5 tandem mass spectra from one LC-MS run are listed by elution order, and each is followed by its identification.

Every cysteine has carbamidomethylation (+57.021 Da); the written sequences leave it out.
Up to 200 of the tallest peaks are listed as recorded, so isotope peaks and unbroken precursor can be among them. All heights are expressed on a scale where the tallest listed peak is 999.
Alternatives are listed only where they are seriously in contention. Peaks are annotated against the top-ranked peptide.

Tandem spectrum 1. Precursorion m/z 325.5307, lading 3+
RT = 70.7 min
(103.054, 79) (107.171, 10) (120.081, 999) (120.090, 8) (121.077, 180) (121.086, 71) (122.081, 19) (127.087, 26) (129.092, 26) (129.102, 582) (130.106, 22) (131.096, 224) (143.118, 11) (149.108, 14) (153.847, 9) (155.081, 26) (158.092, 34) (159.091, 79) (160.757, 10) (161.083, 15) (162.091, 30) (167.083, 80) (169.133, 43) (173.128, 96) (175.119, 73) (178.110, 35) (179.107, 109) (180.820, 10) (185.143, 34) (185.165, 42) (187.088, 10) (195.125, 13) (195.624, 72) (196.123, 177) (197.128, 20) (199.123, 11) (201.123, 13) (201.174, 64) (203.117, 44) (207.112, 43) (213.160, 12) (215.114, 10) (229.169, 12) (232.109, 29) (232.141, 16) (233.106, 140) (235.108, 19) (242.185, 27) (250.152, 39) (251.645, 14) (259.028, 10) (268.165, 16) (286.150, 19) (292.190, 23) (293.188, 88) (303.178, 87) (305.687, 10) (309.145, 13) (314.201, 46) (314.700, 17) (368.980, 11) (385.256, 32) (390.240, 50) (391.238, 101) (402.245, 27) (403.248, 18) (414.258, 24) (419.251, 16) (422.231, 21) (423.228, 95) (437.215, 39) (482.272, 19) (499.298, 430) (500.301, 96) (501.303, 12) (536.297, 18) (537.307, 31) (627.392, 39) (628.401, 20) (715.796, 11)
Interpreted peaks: y1+ +R (175.119), y2+ +G (232.141), y3+ +A (303.178), y4+ +V (402.245), y5+ +P (499.298), y5++ (250.152), y6+ +K (627.392), y6++ (314.201), y8++ +SL (414.258), b2+ +FS (235.108), y1-NH3+ (158.092), y2-NH3+ (215.114), y3-NH3+ (286.150), y5-NH3+ (482.272), y6-NH3++ (305.687), a2+ (207.112), int PVA (268.165), imm. F (120.081), y6++ M+1 (314.700), y5+ M+1 (500.301), y5+ M+2 (501.303), y6+ M+1 (628.401)
Call: FSLKPVAGR
Match confidence: 99%
Mods: none
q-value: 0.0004

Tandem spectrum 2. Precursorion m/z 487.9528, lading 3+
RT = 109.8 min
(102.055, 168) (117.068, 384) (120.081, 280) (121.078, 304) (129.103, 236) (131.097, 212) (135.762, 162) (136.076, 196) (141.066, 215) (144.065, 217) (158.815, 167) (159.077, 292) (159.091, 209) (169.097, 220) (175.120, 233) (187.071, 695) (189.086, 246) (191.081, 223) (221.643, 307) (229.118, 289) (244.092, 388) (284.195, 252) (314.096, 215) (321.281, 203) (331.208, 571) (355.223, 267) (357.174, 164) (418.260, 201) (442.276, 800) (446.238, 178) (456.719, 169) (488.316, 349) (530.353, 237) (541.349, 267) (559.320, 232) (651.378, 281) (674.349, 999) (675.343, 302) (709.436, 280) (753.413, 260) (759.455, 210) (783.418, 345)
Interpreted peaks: y1+ +R (175.120), y4+ +PVA (442.276), y4++ (221.643), y5+ +V (541.349), y7+ +PA (709.436), y7++ (355.223), b7+ (753.413), b11++ (559.320), imm. E (102.055)
Call: LGKPDELPAVPVAR
Match confidence: 90%
Mods: none
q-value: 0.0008

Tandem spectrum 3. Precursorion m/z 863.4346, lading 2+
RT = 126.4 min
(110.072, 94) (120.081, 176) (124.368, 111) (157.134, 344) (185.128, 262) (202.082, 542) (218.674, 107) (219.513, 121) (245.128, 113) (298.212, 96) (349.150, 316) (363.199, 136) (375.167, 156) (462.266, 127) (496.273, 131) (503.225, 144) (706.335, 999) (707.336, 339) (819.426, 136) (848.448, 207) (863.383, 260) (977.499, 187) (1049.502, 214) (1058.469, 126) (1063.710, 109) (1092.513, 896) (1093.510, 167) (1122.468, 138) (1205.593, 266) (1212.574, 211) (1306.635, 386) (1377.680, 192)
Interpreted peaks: y7+ (706.335), y8+ +I (819.426), y10+ +TE (1049.502), y11+ +Y (1212.574), b2+ +AI (185.128), b3+ +L (298.212), b5-H2O+ (496.273), a2+ (157.134), y7+ M+1 (707.336)
Call: AILSEYTEIPSSNSSK
Match confidence: 90%
Mods: none
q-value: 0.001

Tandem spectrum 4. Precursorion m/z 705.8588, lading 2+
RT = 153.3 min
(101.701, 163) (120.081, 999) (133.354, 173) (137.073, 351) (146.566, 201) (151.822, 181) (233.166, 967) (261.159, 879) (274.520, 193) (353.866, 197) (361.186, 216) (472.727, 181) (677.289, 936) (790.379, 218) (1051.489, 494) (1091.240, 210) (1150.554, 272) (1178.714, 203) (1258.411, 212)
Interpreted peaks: y6+ (677.289), y7+ +I (790.379), y9+ +FN (1051.489), y10+ +V (1150.554), b2+ +FL (261.159), a2+ (233.166), int VFN (361.186), imm. F (120.081)
Call: FLVFNIPSEGCK
Match confidence: 90%
Mods: only the fixed ones
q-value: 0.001

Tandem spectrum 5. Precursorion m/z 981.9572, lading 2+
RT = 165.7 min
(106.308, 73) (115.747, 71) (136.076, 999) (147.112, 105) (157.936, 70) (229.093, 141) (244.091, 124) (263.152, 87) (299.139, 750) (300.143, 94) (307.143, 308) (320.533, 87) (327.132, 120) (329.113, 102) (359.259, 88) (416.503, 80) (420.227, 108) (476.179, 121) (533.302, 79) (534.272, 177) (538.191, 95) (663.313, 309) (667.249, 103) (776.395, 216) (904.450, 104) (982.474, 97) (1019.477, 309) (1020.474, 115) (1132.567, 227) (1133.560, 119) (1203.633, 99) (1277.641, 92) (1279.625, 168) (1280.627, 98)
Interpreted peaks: y1+ +K (147.112), y2+ +C (307.143), y3+ +L (420.227), y4+ +N (534.272), y5+ +E (663.313), y6+ +I (776.395), y7+ +Q (904.450), y8+ +D (1019.477), y9+ +I (1132.567), y10+ +F (1279.625), b2+ +YY (327.132), b5-NH3+ (538.191), a2+ (299.139), int GGN (229.093), int NE (244.091), imm. Y (136.076), a2+ M+1 (300.143), y8+ M+1 (1020.474), y10+ M+1 (1280.627)
Call: YYGGNEFIDQIENLCK
Match confidence: 90%
Mods: only the fixed ones
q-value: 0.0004

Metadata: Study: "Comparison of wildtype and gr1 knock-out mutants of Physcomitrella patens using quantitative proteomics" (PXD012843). Species: Physcomitrium patens. The study asks how loss of the plastid/mitochondrial glutathione reductase GR1 affects the moss proteome and redox balance. Wild-type background (redox sensor line) and gr1 knockout protonema were metabolically labelled with 15N and mixed, under low light or after 1 h of high light, with one label swap per light condition. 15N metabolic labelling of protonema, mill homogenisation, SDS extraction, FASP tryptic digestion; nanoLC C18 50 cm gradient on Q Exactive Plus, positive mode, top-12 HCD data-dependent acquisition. Recorded for this sample: material: protonema; treatment: low light; mixed genotypes: wild type background (plastid roGFP2 sensor line) and gr1 knockout. For digestion, trypsin was used. Fragmentation type: HCD.